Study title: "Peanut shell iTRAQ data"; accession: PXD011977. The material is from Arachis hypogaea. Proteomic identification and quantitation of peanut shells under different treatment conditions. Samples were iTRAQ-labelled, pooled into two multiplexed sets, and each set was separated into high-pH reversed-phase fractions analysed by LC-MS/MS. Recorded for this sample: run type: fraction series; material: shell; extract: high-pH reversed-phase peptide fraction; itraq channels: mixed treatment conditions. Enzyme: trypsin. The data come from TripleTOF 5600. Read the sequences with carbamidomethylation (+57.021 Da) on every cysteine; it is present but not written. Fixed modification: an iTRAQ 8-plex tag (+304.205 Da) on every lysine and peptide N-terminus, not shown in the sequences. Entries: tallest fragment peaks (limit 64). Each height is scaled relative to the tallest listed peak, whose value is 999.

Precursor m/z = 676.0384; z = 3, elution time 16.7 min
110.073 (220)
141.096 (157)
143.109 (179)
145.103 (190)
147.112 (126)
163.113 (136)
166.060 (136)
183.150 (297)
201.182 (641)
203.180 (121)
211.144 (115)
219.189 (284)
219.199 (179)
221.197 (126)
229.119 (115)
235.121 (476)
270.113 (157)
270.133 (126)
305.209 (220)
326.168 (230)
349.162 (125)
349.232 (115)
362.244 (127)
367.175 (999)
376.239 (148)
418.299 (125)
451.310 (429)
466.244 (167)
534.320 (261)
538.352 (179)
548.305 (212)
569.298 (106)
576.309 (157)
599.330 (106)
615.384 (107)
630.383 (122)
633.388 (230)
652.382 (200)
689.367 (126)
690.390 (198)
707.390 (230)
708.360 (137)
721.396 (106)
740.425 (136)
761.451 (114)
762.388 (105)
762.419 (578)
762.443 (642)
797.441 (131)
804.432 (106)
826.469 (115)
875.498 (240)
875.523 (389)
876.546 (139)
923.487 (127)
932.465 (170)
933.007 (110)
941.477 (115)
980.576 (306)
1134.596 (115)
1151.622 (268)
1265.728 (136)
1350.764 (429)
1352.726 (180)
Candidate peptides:
1. GATVEIPLDSSNSK (almost certain, 99%)
Modified residues: only the fixed ones | Calculated mass: 2025.1204 Da | Explained intensity: 25% | Precursor neutral mass: 2025.093 Da | Order not fixed by the main ion series: G1-A2, P7-L8
Matched peaks: 762.42 b5; 451.31 y1; 875.52 b6; 1151.62 y8; 534.32 b3; 633.39 b4; 652.38 y3; 538.35 y2; 576.31 y8++; 797.44 y12++; 923.49 y6-H2O; 826.47 y5; 941.48 y6; 1134.60 y8-NH3; 615.38 b4-H2O